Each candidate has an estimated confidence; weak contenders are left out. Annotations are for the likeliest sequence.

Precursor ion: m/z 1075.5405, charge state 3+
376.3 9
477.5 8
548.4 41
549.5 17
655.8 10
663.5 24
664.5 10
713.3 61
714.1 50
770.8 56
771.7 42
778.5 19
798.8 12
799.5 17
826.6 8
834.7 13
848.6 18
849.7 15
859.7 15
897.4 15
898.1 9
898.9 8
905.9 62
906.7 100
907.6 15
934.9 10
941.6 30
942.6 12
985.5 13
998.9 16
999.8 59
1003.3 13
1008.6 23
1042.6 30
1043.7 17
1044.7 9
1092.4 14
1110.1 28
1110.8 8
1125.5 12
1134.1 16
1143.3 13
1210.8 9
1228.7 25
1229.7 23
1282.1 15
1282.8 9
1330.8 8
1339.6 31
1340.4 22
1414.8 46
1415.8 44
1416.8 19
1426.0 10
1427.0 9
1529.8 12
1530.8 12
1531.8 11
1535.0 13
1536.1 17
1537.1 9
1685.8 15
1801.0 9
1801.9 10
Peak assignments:
376.3	y1
477.5	y2
548.4	y3
663.5	y4
778.5	y5
941.6	y6
1042.6	y7
1228.7	y8
1414.8	y10
1529.8	y11
1685.8	y13
713.3	b8 2+
770.8	b9 2+
848.6	b11 2+
905.9	b12 2+
934.9	b13 2+
1092.4	b15 2+
1282.1	b18 2+
1282.8	a7
549.5	y3 iso1
664.5	y4 iso1
942.6	y6 iso1
1043.7	y7 iso1
1229.7	y8 iso1
1415.8	y10 iso1
1530.8	y11 iso1
Putative peptide: [TMT6plex]-VFK[TMT6plex]QYAN[Deamidated]DNGVDGEWTYDDATK[TMT6plex]
Reliability: 0.40
Alternatives: [TMT6plex]-VFK[TMT6plex]Q[Deamidated]YANDNGVDGEWTYDDATK[TMT6plex] - 0.30; [TMT6plex]-VFK[TMT6plex]QYANDN[Deamidated]GVDGEWTYDDATK[TMT6plex] - 0.25
From protein: Immunoglobulin G-binding protein G (spg, P06654)
Protein positions: 255-276
Precursor neutral mass: 3223.600 Da

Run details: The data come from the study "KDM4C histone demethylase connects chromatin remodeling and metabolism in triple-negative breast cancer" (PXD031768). The sample was obtained from Homo sapiens. Sample details: extract: KDM4C chromatin immunoprecipitation (RIME). Digestion: trypsin. MS2 spectra: CID, acquired on LTQ Orbitrap Velos. Expect fragment mass errors of up to 0.5 m/z.